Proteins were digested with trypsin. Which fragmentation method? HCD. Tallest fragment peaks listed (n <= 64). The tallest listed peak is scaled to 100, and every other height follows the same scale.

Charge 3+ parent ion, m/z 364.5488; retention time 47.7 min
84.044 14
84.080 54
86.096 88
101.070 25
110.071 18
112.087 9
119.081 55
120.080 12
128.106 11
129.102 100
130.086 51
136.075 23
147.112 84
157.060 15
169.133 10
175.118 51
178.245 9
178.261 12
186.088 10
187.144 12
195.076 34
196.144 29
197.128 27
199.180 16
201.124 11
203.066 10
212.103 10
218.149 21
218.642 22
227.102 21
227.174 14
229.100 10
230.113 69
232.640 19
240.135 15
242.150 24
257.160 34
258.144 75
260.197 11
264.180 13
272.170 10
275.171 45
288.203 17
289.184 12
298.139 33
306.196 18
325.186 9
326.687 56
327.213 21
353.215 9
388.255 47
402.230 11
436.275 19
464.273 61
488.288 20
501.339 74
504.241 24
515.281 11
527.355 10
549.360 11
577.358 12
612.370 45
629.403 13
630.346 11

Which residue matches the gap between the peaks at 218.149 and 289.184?
The two peaks differ by 71.035; this matches alanine (A), residue mass 71.037.

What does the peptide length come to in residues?
The peptide has 10 residues.

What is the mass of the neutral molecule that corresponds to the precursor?
Neutral mass: 1090.625 Da; formula: (m/z − 1.00728) × 3.

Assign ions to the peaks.
147.11 y(1), 218.15 y(2), 289.18 y(3), 515.28 y(5), 258.14 y(5)²⁺, 327.21 b(3), 464.27 b(4), 232.64 b(4)²⁺, 577.36 b(5), 402.23 b(7)²⁺, 129.10 y(1)-H2O, 130.09 y(1)-NH3, 201.12 y(2)-NH3, 436.28 a(4), 549.36 a(5), 298.14 int(PEA), 84.04 Imm-E-H2O, 84.08 Imm-K-NH3, 86.10 Imm-L/I, 110.07 Imm-H, 112.09 Imm-R-NH3

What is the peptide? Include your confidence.
RLGHLPEAAK
Est. probability: 99%
Lower-ranked matches: none

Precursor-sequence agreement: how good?
m/z (calc) = 364.5489; error = -0.1 ppm.

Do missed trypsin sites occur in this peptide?
Cleavage was missed after R1, for a total of 1.

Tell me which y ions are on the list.
y1, y2, y3 and y5.

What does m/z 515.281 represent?
m/z: 515.281 | Ion: y(5) | Description: the last 5 residues (PEAAK), charge 1+